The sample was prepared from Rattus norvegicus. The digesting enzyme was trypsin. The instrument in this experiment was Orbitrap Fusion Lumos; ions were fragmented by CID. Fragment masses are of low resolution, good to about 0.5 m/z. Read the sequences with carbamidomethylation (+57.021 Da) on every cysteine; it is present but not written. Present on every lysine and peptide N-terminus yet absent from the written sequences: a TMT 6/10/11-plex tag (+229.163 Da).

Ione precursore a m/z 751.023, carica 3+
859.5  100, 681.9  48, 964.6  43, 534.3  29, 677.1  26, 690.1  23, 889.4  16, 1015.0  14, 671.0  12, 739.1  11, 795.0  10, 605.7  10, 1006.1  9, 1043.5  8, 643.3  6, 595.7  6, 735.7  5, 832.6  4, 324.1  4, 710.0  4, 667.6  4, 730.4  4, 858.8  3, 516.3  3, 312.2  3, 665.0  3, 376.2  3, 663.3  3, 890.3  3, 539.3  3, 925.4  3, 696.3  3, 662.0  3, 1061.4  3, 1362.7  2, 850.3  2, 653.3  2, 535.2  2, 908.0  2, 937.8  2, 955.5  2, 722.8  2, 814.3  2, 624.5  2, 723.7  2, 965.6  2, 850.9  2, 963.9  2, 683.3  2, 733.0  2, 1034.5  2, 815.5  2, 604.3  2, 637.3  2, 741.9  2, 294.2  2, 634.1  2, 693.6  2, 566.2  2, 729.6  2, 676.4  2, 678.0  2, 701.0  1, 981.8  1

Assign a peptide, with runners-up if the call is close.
{"EHGHSNWLGDPEEPLTGF": "high"}

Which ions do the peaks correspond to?
y3 = 324.1, y5-H2O = 516.3, y5 = 534.3, b7^2+ = 539.3, b8^2+ = 595.7, b14^3+ = 605.7, y6 = 663.3, b16^3+ = 677.1, b10^2+ = 681.9, b4 or b17-H2O^3+ = 690.1, b11^2+ = 730.4, b12^2+ = 795.0, b13^2+ = 859.5, y8 = 889.4, y8 isotope = 890.3, b14^2+ = 908.0, b15-H2O^2+ = 955.5, b15^2+ = 964.6, b16-H2O^2+ = 1006.1, b16^2+ = 1015.0, y10 = 1061.4, b10 = 1362.7

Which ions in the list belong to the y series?
y3, y5, y6, y8 and y10.

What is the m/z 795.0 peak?
Identity of m/z 795.0: b12^2+ - the first 12 residues (EHGHSNWLGDPE), charge 2+.

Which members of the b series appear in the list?
b7, b8, b10, b11, b12, b13, b14, b15 and b16.